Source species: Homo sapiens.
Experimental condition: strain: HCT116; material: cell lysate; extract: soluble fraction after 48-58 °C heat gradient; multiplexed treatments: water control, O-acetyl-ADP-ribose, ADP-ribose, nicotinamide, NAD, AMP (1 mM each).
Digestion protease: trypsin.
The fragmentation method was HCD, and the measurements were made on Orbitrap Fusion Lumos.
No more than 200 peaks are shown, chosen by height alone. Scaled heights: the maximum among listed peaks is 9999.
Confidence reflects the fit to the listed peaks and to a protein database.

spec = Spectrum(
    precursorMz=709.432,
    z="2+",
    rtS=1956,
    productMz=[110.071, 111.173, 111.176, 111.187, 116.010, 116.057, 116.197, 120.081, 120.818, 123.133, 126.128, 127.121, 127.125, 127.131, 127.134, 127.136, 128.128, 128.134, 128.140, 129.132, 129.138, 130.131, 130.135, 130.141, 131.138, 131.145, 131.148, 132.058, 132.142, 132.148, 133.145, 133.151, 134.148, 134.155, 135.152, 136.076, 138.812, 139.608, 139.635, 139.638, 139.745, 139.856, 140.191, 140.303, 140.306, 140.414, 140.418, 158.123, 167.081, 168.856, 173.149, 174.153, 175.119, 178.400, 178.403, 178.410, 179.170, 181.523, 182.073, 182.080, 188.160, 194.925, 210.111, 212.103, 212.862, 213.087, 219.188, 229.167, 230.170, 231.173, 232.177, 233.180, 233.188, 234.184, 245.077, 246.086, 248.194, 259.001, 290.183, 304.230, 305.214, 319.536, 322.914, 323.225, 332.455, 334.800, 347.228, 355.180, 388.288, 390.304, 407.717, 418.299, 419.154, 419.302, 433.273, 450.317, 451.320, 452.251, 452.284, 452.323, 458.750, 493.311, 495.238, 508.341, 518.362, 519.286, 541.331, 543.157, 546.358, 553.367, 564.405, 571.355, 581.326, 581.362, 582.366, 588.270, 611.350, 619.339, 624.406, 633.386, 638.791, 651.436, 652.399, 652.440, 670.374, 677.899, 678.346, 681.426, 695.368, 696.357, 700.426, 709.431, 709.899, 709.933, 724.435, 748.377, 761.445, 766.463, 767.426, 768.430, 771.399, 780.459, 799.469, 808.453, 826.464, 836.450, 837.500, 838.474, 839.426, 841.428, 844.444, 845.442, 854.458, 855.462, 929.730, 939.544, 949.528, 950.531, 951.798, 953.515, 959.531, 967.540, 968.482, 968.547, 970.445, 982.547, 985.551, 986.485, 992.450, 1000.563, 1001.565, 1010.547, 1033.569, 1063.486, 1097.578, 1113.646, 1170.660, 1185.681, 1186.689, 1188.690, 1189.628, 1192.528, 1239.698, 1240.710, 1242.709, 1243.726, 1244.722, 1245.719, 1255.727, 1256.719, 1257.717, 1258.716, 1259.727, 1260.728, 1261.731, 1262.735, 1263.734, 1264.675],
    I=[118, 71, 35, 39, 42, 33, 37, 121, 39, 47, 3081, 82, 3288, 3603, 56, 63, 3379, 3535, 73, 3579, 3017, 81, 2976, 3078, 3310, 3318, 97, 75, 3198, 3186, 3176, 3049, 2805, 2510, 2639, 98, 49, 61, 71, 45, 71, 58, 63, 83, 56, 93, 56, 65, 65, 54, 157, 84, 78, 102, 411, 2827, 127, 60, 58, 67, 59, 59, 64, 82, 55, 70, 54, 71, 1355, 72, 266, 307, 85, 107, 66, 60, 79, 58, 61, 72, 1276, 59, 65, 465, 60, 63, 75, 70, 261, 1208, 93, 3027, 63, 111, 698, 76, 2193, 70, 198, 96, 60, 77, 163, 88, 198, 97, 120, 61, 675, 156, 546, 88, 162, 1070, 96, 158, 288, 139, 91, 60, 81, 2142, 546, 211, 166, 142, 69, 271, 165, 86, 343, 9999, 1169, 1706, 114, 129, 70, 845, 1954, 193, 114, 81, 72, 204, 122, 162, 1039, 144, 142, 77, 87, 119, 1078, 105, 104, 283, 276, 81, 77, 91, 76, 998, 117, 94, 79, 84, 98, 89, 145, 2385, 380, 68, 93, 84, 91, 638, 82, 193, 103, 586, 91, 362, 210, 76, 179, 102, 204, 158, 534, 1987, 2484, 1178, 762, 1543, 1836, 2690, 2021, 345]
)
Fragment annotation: 451.32 y1 | 564.41 y2 | 651.44 y3 | 766.46 y4 | 837.50 y5 | 1000.56 y6 | 418.30 b1 | 581.36 b2 | 652.40 b3 | 767.43 b4 | 854.46 b5 | 967.54 b6 | 982.55 y6-H2O | 836.45 b5-H2O | 949.53 b6-H2O | 390.30 a1 | 553.37 a2 | 624.41 a3 | 826.46 a5 | 939.54 a6 | 700.43 prec-H2O^2+ | 709.43 prec^2+ | 136.08 Imm-Y | 305.21 whole tag | 126.13 reporter ion | 127.12 reporter ion | 127.13 reporter ion | 127.13 reporter ion | 127.13 reporter ion | 127.14 reporter ion | 128.13 reporter ion | 128.13 reporter ion | 128.14 reporter ion | 129.13 reporter ion | 129.14 reporter ion | 130.13 reporter ion | 130.14 reporter ion | 130.14 reporter ion | 131.14 reporter ion | 131.15 reporter ion | 131.15 reporter ion | 132.14 reporter ion | 132.15 reporter ion | 133.15 reporter ion | 133.15 reporter ion | 134.15 reporter ion | 134.16 reporter ion | 135.15 reporter ion | 419.30 b1 iso1 | 452.32 y1 iso1 | 582.37 b2 iso1 | 652.44 y3 iso1 | 709.93 prec^2+ iso1 | 768.43 b4 iso1 | 855.46 b5 iso1 | 950.53 b6-H2O iso1 | 968.55 b6 iso1 | 1001.57 y6 iso1
Hits:
- (+304.21)-IYADSLK(+304.21) | confident
Elemental formula: C53[13C]14H110N10[15N]4O18 | Explained intensity: 72% | Backbone bonds with an ion: 6 of 6 | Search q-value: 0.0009 | Protein: Afadin (AFDN, P55196) | Residues: 252-258 | Protein's organism: Homo sapiens